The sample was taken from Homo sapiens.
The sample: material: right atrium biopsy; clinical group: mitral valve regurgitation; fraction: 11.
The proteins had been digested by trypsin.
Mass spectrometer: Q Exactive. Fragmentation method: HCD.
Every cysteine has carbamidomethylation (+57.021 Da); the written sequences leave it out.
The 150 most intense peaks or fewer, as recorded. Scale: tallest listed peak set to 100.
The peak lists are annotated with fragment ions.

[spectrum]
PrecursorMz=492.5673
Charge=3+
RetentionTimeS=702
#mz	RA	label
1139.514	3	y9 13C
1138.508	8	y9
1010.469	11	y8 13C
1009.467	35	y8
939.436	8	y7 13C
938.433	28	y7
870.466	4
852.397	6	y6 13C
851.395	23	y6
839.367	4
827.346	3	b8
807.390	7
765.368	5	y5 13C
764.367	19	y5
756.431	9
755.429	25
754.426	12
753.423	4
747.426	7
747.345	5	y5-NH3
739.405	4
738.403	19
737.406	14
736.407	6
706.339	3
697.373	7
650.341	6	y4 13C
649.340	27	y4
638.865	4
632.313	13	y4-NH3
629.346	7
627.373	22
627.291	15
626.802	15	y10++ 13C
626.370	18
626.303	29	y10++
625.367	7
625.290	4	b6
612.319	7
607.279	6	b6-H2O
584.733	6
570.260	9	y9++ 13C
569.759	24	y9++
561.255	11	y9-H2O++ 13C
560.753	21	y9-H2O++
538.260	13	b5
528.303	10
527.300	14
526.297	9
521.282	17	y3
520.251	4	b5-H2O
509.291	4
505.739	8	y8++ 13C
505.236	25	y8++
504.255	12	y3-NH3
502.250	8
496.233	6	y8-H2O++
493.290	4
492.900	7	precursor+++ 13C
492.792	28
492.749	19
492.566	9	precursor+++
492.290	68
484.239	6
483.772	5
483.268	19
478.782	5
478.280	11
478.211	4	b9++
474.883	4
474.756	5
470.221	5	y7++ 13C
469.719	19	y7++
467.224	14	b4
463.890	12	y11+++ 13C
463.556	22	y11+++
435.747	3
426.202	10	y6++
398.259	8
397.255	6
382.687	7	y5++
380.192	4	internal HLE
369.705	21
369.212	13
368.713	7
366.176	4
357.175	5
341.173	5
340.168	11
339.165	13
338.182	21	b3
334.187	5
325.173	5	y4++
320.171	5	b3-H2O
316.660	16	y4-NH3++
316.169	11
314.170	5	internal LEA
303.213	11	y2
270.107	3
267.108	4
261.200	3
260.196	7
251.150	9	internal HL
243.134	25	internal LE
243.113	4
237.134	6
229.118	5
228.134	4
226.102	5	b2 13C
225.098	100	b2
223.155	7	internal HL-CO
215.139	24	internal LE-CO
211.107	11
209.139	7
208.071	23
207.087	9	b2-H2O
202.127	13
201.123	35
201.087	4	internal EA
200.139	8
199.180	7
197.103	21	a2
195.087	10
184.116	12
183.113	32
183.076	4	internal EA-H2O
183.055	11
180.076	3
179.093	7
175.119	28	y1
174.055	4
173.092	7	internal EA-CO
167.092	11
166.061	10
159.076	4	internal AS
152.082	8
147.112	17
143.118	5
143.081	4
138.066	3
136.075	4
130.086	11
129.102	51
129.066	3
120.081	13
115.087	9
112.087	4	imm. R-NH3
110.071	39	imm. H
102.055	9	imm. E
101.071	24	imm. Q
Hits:
1. SHLEASSDQW[Dioxidation]KR (confidence 0.90)
PTMs: dioxidation on W10
Formula: C61H94N20O23
Calculated monoisotopic mass: 1474.6801 Da
Mass error: +0.0 ppm
Explained intensity: 50%
Protein: Dystrophin (DMD, P11532)
Taxon: Homo sapiens